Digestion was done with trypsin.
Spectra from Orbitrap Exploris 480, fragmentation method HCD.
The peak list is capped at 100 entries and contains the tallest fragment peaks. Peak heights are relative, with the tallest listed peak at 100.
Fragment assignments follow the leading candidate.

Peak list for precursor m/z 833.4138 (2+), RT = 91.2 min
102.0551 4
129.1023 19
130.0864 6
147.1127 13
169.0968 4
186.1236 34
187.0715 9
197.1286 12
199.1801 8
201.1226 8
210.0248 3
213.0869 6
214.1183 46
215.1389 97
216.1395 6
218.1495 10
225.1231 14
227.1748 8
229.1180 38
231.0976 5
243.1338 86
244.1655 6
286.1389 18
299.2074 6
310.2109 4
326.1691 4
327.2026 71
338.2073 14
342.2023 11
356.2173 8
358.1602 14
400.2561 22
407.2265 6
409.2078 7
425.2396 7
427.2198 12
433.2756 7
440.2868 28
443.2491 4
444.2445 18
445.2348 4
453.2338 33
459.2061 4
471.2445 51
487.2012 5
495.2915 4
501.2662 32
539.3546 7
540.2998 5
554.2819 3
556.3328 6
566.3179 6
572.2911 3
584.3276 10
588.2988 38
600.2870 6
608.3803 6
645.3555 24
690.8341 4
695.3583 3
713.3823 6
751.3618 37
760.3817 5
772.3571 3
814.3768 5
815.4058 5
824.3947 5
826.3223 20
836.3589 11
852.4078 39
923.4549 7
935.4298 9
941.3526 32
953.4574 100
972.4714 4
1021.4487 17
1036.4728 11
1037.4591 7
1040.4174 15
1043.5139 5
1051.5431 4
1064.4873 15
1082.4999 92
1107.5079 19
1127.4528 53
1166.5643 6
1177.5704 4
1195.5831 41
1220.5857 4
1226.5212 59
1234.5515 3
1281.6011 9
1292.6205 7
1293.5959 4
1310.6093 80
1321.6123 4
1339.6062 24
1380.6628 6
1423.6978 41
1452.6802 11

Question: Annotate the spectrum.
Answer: y1+ (147.1127), y2+ (218.1495), y4+ (444.2445), y5+ (501.2662), y6+ (588.2988), y7+ (751.3618), y8+ (852.4078), y9+ (953.4574), y10+ (1082.4999), y11+ (1195.5831), y12+ (1310.6093), y13+ (1423.6978), b2+ (243.1338), b3+ (356.2173), b4+ (471.2445), b5+ (584.3276), y1-H2O+ (129.1023), y1-NH3+ (130.0864), y2-NH3+ (201.1226), y4-NH3+ (427.2198), y10-H2O+ (1064.4873), y11-H2O+ (1177.5704), y14-NH3++ (760.3817), b2-H2O+ (225.1231), b3-H2O+ (338.2073), b4-H2O+ (453.2338), b5-H2O+ (566.3179), b6-H2O+ (695.3583), a1+ (102.0551), a2+ (215.1389), a4+ (443.2491), a5+ (556.3328), internal-II-CO (199.1801), internal-ET-H2O (213.0869), internal-II (227.1748), internal-ID (229.1180), internal-ET (231.0976), internal-IID (342.2023), internal-DLE (358.1602), internal-DLET (459.2061)

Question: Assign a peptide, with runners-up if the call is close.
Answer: {"EIIDLETTYSGPEAK": 0.99}

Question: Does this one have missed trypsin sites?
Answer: Zero missed sites.